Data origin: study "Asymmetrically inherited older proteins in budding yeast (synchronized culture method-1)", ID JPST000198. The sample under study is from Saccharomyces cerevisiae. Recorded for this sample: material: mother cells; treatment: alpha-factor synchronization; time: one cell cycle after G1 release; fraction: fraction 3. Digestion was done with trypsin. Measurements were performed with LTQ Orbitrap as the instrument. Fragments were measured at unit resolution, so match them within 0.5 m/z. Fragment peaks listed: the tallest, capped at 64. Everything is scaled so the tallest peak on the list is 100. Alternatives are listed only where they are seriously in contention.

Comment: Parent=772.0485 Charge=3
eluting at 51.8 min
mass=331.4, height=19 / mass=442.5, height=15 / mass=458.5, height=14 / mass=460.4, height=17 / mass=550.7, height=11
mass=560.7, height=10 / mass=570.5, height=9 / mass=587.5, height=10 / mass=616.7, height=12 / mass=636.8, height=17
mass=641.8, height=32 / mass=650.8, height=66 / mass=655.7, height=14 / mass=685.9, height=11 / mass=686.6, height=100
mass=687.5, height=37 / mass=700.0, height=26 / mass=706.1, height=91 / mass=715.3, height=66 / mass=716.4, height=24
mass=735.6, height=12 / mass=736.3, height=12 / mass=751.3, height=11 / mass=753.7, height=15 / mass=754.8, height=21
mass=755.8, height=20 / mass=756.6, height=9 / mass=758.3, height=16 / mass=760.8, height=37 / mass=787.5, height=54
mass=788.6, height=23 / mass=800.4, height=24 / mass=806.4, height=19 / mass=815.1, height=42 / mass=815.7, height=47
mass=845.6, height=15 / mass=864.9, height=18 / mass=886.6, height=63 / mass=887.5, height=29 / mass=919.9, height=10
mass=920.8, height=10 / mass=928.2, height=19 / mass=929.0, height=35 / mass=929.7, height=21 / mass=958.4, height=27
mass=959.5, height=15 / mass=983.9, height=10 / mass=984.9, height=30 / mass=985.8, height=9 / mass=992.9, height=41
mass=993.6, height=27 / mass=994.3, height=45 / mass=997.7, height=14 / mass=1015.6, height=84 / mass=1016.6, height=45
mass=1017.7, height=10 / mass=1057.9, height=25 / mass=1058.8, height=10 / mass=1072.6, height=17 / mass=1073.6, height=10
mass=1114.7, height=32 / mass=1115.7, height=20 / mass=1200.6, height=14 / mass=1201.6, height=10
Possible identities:
1) AEKEEEEINKVEVTPEEPSK, confident
Modifications: none; Molecular formula: C98H160N24O40; Calculated monoisotopic mass: 2313.1224 Da; Mass error: +0.6 ppm; Matched intensity: 61%; Bond coverage: 14 of 19; Neutral mass: 2313.124 Da
Interpreted peaks: 686.6 y6, 1015.6 y9, 715.3 b12++, 650.8 b11++, 886.6 y8, 787.5 y7, 1016.6 y9 isotope, 815.1 b14++, 992.9 b17++, 687.5 y6 isotope, 929.0 y16++, 1114.7 y10, 887.5 y8 isotope, 958.4 b8, 993.6 y17++, 1057.9 y18++, 788.6 y7 isotope, 1115.7 y10 isotope, 331.4 y3, 928.2 b16++, 864.9 y15++, 460.4 y4, 1072.6 b9, 959.5 b8 isotope, 845.6 b7, 997.7 y9-H2O, 1200.6 b10, 458.5 b4, 735.6 y13++, 1201.6 b10 isotope, 1073.6 b9 isotope, 587.5 b5